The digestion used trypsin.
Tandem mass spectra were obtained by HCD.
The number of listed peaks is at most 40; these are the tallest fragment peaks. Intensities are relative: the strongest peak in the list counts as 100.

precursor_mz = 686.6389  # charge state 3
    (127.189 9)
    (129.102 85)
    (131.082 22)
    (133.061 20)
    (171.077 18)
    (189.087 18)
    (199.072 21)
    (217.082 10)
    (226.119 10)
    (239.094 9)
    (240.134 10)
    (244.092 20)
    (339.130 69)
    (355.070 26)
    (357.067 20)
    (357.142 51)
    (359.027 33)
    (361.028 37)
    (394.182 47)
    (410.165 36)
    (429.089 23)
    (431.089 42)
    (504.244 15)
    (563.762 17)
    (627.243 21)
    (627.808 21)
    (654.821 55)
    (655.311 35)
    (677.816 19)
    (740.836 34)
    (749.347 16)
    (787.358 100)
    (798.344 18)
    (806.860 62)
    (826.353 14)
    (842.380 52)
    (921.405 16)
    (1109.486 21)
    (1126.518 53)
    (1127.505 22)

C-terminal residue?
Asparagine [N].

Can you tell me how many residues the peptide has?
Residue count: 20.

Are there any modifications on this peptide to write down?
No, none.

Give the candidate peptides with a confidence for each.
ESGTADQDKPGANPGENEKN
Probability: 99%
Lower-ranked matches: n/a

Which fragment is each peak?
| m/z | ion |
|---|---|
| 133.061 | y1 |
| 131.082 | y2 2+ |
| 504.244 | y4 |
| 787.358 | y7 |
| 394.182 | y7 2+ |
| 1126.518 | y11 |
| 563.762 | y11 2+ |
| 627.808 | y12 2+ |
| 749.347 | y14 2+ |
| 806.860 | y15 2+ |
| 842.380 | y16 2+ |
| 921.405 | y18 2+ |
| 217.082 | b2 |
| 1109.486 | y11-NH3 |
| 740.836 | y14-NH3 2+ |
| 798.344 | y15-NH3 2+ |
| 199.072 | b2-H2O |
| 357.142 | b4-H2O |
| 826.353 | b17-NH3 2+ |
| 189.087 | a2 |
| 226.119 | int PGA |
| 244.092 | int DQ |

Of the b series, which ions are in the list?
b2.

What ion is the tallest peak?
The signal at m/z 787.358 corresponds to y7, namely the last 7 residues (PGENEKN), charge 1+.

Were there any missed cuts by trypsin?
Yes: after K19 (1 in all).